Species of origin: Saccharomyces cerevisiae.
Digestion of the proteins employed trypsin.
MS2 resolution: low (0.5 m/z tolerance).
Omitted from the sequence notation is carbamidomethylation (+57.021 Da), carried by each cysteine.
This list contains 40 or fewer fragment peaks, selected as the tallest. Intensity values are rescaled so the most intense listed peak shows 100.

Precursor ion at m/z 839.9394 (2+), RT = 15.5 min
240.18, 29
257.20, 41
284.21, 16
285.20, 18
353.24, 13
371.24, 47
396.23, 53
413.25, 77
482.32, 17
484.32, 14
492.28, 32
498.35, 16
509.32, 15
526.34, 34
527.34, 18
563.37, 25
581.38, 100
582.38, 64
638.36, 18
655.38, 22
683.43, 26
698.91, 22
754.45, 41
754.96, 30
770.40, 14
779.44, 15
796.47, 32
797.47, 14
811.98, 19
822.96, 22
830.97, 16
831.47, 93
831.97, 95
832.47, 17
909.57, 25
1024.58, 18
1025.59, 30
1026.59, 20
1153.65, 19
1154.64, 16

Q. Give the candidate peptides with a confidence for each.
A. GNLQIEDLNTPISHK
ID confidence: 0.99

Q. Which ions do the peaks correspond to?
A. 581.38 is y5, 413.25 is b4, 396.23 is b4-NH3, 371.24 is y3, 754.45 is y13++, 257.20 is a3, 526.34 is b5, 796.47 is y7, 563.37 is y5-H2O, 909.57 is y8, 655.38 is b6, 1153.65 is y10, 638.36 is b6-NH3, 1024.58 is y9, 285.20 is b3, 830.97 is p-H2O++, 498.35 is a5, 284.21 is y2, 1154.64 is y10 iso1, 779.44 is y7-NH3, 509.32 is b5-NH3, 484.32 is y4, 770.40 is b7, 797.47 is y7 iso1, 353.24 is y3-H2O

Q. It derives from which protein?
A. Restriction of telomere capping protein 5 (RTC5, Q12108), residues 49 to 63.

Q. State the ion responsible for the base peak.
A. m/z 581.38 is labelled y5, which refers to the last 5 residues (PISHK), charge 1+.

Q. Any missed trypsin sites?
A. Zero missed sites.